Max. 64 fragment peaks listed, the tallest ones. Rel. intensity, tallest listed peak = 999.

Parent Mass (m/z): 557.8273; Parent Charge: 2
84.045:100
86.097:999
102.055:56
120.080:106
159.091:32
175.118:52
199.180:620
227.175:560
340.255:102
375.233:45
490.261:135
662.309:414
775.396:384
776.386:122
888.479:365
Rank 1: LLILGDDLSR (0.99)
Monoisotopic mass: 1113.6394 Da | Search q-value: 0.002 | Peptide ends: one end was not made by the enzyme | Stretches of unproven order: G5-D6, L8-S9
Fragment assignments: y1 175.118, y3 375.233, y4 490.261, y6 662.309, y7 775.396, y8 888.479, b2 227.175, b3 340.255, a2 199.180, imm. L/I 86.097

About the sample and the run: Sample source (organism): Xenopus laevis. The peptides result from digestion with trypsin. MS used: Q Exactive Plus.